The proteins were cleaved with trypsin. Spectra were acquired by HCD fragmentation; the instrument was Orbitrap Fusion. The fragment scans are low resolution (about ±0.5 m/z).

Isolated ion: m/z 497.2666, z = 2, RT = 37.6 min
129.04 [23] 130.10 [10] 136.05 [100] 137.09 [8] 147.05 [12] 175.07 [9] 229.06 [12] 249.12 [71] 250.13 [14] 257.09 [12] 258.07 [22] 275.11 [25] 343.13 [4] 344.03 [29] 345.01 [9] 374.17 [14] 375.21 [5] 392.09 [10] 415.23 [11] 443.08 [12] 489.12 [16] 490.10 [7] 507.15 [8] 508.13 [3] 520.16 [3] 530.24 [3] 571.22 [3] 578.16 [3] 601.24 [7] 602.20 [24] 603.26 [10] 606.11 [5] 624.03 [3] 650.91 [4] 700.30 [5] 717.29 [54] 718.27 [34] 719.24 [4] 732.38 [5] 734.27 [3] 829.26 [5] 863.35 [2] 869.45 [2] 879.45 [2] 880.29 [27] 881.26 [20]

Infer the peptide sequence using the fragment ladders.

The precursor, m/z 497.2666 with charge state 2+, has neutral mass 992.519 Da.

Take water plus a proton (19.018) as the start and read the y series from the C-terminus:
y1 147.05: +128.03 = K/Q
y2 275.11: +128.06 = K/Q
y3 374.17: +99.06 = V
y4 489.12: +114.95 = D
y6 717.29: +228.17 = possibly D + L/I, or E + V, or M + P, or N + N (order not shown)
y7 880.29: +163.00 = Y
Last y ion to MH+: 113.24 = L/I

b series from the N-terminal end, starting value H+ (1.007):
b(n) 392.09: +391.08 = a stretch of undetermined residues
b(n) 719.24: +327.15 = a stretch of undetermined residues
(MH+ - H2O) less the final b ion: 256.28 = tentatively K/Q + K/Q

From b 392.09, y 717.29 and the neutral mass: 114.85 = D
From b 392.09, y 489.12 and the neutral mass: 113.32 = L/I

So the match is LYDIDVQK, and its mass works out to 992.518 Da. The mass differences alone cannot distinguish L from I or K from Q.

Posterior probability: 0.99
Peak annotations:
136.05 Y immonium
249.12 a(2)
717.29 y(6)
880.29 y(7)
275.11 y(2)
602.20 y(5) or b(5)-H2O
129.04 y(1)-H2O
258.07 y(2)-NH3
489.12 y(4)
374.17 y(3)
257.09 y(2)-H2O
147.05 y(1)
392.09 b(3)
490.10 y(4) iso1
829.26 b(7)-H2O
375.21 y(3) iso1
700.30 y(6)-NH3
719.24 b(6)
863.35 y(7)-NH3